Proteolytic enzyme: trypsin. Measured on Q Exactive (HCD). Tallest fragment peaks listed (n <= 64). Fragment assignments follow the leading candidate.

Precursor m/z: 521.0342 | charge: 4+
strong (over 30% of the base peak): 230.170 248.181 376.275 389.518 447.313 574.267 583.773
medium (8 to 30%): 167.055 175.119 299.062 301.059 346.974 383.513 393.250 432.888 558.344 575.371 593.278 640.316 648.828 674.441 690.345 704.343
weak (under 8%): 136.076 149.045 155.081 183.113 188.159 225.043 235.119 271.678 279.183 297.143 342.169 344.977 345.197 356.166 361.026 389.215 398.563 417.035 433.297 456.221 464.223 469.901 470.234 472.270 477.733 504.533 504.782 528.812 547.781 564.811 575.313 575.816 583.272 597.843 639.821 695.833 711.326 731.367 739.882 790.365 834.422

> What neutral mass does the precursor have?
A neutral mass of 2080.108 Da follows from (m/z − 1.00728) × 4.

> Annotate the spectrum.
376.28 is y1, 447.31 is y2, 575.37 is y3, 674.44 is y4, 345.20 is b1, 574.27 is b3, 711.33 is b4, 356.17 is b4^2+, 477.73 is b6^2+, 583.77 is b8^2+, 389.52 is b8^3+, 640.32 is b9^2+, 704.34 is b10^2+, 469.90 is b10^3+, 558.34 is y3-NH3, 695.83 is b10-NH3^2+, 456.22 is internal-SRPD, 230.17 is whole tag, 470.23 is b10^3+ isotope

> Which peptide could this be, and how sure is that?
(+229.16)-DNDHSRPDIQVQAK(+229.16) 0.99

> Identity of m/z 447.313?
At m/z 447.313: y2, corresponding to the last 2 residues (AK), charge 1+.

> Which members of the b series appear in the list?
b1, b3, b4, b6, b8, b9 and b10.

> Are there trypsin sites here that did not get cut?
Missed cleavages: none.

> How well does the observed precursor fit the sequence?
Since the calculated m/z is 521.0340, the error works out to +0.5 ppm.